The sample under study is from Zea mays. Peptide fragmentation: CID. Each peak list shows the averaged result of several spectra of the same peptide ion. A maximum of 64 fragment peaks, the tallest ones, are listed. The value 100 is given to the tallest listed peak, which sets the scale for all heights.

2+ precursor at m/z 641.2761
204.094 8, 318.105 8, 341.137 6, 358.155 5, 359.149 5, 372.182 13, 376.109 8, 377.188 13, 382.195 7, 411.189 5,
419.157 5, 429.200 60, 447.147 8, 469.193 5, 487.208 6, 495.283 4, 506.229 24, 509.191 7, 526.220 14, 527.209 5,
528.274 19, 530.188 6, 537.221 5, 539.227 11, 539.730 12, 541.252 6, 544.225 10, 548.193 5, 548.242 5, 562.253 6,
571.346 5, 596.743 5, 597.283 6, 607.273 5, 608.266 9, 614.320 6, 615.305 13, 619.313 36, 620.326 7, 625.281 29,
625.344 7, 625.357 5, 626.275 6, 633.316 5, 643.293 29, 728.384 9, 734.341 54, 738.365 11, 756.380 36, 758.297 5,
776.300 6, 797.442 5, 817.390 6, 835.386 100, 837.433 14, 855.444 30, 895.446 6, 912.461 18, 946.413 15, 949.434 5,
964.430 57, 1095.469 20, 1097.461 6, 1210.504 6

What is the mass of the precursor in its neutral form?
By the relation M = (m/z − 1.00728) × 2, M is 1280.538 Da.

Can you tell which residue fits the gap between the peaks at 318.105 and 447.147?
With a residue mass of 129.043, glutamate (E) matches the gap of 129.042.

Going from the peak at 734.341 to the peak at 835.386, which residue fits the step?
Subtraction gives 101.045, which matches the residue mass of threonine (T) (101.048).

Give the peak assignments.
- y3, 377.188
- y4, 506.229
- y5, 619.313
- y6, 734.341
- y7, 835.386
- y8, 964.430
- y9, 1095.469
- y9(2+), 548.242
- y10, 1210.504
- b3, 318.105
- b4, 447.147
- b5, 548.193
- b7, 776.300
- y7-H2O, 817.390
- y8-H2O, 946.413
- y9-H2O(2+), 539.227
- y9-NH3(2+), 539.730
- y10-H2O(2+), 596.743
- b5-H2O, 530.188
- b7-H2O, 758.297
- a4, 419.157
- internal DLE, 358.155
- internal DME, 376.109
- y5 isotope, 620.326

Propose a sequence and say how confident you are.
ADMETDLEMAR, probability 99%

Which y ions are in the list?
y3, y4, y5, y6, y7, y8, y9 and y10.

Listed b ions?
b3, b4, b5 and b7.

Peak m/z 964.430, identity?
m/z 964.430 = y8; the last 8 residues (ETDLEMAR), charge 1+.